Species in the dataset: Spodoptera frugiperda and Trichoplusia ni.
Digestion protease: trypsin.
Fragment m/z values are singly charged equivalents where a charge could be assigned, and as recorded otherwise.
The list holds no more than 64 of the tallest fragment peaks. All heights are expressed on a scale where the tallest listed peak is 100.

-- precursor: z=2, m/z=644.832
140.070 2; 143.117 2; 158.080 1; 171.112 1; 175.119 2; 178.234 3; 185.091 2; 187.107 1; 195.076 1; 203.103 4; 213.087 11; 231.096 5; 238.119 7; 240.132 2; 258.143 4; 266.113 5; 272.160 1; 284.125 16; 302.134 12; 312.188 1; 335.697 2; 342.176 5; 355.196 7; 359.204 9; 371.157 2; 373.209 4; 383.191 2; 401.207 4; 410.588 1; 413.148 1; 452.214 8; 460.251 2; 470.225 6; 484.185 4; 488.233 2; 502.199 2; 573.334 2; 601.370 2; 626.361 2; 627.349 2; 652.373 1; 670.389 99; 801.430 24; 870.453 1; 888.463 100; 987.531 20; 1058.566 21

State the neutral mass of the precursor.
Applying (m/z − 1.00728) × 2 yields 1287.649 Da.

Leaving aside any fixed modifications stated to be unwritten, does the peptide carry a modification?
None to report.

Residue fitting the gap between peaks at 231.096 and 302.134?
It works out to 71.038, which fits alanine (A) (residue mass 71.037).

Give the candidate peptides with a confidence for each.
{"ETAVSMPLTPSR": 0.99}

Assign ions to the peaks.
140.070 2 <n/a>; 143.117 2 <int(AV-CO)>; 158.080 1 <n/a>; 171.112 1 <int(AV)>; 175.119 2 <y1>; 178.234 3 <n/a>; 185.091 2 <int(PS)>; 187.107 1 <int(VS)>; 195.076 1 <n/a>; 203.103 4 <a2>; 213.087 11 <b2-H2O>; 231.096 5 <b2>; 238.119 7 <n/a>; 240.132 2 <int(AVS-H2O)>; 258.143 4 <int(AVS)>; 266.113 5 <n/a>; 272.160 1 <int(TAV)>; 284.125 16 <b3-H2O>; 302.134 12 <b3>; 312.188 1 <n/a>; 335.697 2 <y6++>; 342.176 5 <y3-NH3>; 355.196 7 <n/a>; 359.204 9 <y3>; 371.157 2 <n/a>; 373.209 4 <a4>; 383.191 2 <b4-H2O>; 401.207 4 <b4>; 410.588 1 <n/a>; 413.148 1 <n/a>; 452.214 8 <n/a>; 460.251 2 <y4>; 470.225 6 <b5-H2O>; 484.185 4 <n/a>; 488.233 2 <b5>; 502.199 2 <n/a>; 573.334 2 <y5>; 601.370 2 <n/a>; 626.361 2 <n/a>; 627.349 2 <n/a>; 652.373 1 <y6-H2O>; 670.389 99 <y6>; 801.430 24 <y7>; 870.453 1 <y8-H2O>; 888.463 100 <y8>; 987.531 20 <y9>; 1058.566 21 <y10>

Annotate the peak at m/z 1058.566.
The annotation at m/z 1058.566 is y10, which stands for the last 10 residues (AVSMPLTPSR), charge 1+.